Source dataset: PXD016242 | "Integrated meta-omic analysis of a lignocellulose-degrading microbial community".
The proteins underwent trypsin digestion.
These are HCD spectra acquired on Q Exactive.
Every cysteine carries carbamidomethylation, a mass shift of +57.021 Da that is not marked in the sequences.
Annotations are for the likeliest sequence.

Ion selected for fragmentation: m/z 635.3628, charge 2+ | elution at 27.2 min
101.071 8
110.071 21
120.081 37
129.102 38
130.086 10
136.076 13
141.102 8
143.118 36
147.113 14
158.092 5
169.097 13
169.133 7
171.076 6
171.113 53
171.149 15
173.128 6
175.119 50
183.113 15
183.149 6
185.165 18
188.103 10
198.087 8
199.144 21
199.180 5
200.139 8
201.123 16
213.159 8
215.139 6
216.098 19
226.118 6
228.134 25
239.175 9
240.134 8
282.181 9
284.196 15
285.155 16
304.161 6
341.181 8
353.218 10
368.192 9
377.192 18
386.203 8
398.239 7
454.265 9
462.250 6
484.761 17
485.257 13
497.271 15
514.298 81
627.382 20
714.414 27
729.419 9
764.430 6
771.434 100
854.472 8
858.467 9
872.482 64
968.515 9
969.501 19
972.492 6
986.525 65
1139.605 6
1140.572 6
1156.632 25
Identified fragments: 175.119 -> y1, 304.161 -> y2, 514.298 -> y4, 627.382 -> y5, 714.414 -> y6, 771.434 -> y7, 872.482 -> y8, 986.525 -> y9, 1156.632 -> y11, 171.113 -> b2, 284.196 -> b3, 398.239 -> b4, 158.092 -> y1-NH3, 497.271 -> y4-NH3, 854.472 -> y8-H2O, 968.515 -> y9-H2O, 969.501 -> y9-NH3, 484.761 -> y9-H2O^2, 485.257 -> y9-NH3^2, 1139.605 -> y11-NH3, 143.118 -> a2, 173.128 -> SL-CO internal, 183.113 -> SL-H2O internal, 188.103 -> NT-CO internal, 198.087 -> NT-H2O internal, 200.139 -> LN-CO internal, 201.123 -> SL internal, 216.098 -> NT internal, 228.134 -> LN internal, 285.155 -> GLN internal, 386.203 -> GLNT internal
Assignment: IGLNTGSLPLER, high
Formula: C55H96N16O18; Error: +1.7 ppm; Share of listed intensity explained: 67%; Bond coverage: 10 of 11; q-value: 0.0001; Precursor neutral mass: 1268.711 Da